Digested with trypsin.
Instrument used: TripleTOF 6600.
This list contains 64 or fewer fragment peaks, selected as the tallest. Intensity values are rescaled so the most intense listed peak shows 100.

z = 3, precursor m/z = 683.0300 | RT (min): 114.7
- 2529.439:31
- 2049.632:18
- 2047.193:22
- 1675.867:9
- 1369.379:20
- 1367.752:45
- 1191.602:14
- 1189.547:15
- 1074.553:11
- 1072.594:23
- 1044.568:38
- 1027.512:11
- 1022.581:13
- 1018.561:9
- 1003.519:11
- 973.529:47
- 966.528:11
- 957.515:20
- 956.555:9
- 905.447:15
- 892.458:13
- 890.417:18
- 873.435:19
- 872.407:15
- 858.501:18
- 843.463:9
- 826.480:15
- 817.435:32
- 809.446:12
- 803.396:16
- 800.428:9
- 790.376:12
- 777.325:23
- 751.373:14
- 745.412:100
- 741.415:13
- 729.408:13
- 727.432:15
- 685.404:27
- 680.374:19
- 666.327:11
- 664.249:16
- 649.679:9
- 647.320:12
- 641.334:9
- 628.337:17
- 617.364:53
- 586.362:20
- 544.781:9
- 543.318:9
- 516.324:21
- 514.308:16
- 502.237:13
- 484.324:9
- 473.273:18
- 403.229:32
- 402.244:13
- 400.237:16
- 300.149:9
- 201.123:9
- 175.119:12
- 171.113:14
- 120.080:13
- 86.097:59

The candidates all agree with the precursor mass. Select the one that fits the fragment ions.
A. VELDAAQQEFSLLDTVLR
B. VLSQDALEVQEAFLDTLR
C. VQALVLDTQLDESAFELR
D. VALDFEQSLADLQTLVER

D
Matching the b and y ions to the spectrum gives 1 for A, 2 for B, 1 for C and 13 for D.

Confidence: 99%
Peak assignments:
m/z 86.10: Imm-L/I
m/z 120.08: Imm-F
m/z 171.11: b2
m/z 175.12: y1
m/z 201.12: internal-SL
m/z 403.23: y3
m/z 516.32: y4
m/z 617.36: y5
m/z 745.41: y6
m/z 803.40: b7
m/z 858.50: y7
m/z 872.41: b8-18
m/z 873.44: y15-18^2
m/z 890.42: b8
m/z 973.53: y8
m/z 1003.52: b9
m/z 1044.57: y9
m/z 1074.55: b10